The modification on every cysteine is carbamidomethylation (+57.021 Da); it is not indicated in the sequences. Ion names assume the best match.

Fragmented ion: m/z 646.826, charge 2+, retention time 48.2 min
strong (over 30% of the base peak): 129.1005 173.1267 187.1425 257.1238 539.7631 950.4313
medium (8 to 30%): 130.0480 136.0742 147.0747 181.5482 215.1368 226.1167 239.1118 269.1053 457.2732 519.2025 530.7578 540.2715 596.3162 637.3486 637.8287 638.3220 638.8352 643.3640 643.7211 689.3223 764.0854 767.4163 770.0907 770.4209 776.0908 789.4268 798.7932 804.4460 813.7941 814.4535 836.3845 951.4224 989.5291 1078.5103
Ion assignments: 187.1425 (a2) | 215.1368 (b2) | 239.1118 (y2-H2O) | 257.1238 (y2) | 269.1053 (int. MH) | 457.2732 (b4) | 519.2025 (y4) | 530.7578 (y9-H2O++) | 539.7631 (y9++) | 637.8287 (p-H2O++) | 638.3220 (p-NH3++) | 643.3640 (b6-H2O) | 689.3223 (y6) | 836.3845 (y7) | 950.4313 (y8) | 1078.5103 (y9)
Ranked matches:
1) TLKNFGLMMHT, probability 99%
Elemental formula: C57H93N15O15S2; Matched intensity: 43%; Cleavages seen: 6 of 10; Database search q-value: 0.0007; From protein: Mammaglobin-B (SCGB2A1, O75556); Protein positions: 73-83; Species: Homo sapiens; Order taken from the database: T1-L2, G6-L7, H10-T11

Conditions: Derived from Homo sapiens. The sample: material: tear fluid; extract: endogenous peptides (10 kDa filtrate). Undigested sample; no protease applied. For these measurements the instrument was Orbitrap Eclipse and fragmentation was done by HCD.